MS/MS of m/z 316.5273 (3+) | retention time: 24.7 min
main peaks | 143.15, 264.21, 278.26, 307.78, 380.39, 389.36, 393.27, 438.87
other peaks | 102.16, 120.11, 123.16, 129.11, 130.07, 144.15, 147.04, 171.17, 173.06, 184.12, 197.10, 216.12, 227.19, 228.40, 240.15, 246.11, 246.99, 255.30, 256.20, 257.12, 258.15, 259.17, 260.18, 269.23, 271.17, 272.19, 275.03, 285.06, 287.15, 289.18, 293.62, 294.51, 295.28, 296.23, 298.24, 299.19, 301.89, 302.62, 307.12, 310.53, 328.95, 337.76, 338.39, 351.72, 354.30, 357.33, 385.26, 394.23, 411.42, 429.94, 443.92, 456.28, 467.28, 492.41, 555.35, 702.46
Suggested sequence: AVREVFVK [very strong, 99%]
Elemental formula: C44H74N12O11
Mass error: +0.1 ppm
Matched intensity: 57%
Bond coverage: 6 of 7
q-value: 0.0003
From protein: Valine--tRNA ligase (valS, Q05873)
Species: Bacillus subtilis
Measured neutral mass: 946.560 Da
Fragment assignments: 120.11 is F immonium, 129.11 is y1-H2O, 143.15 is a2, 147.04 is y1, 171.17 is b2, 246.11 is y2, 278.26 is b5²⁺, 299.19 is a3, 351.72 is b6²⁺, 380.39 is y6-H2O²⁺, 389.36 is y6²⁺, 393.27 is y3, 394.23 is y3 isotope, 438.87 is y7²⁺, 456.28 is b4, 555.35 is b5, 702.46 is b6

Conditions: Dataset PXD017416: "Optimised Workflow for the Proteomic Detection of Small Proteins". The biological material was derived from Bacillus subtilis subsp. subtilis str. 168. Digestion was done with trypsin. Fragmentation = CID. Fragment m/z values are accurate only to about 0.5.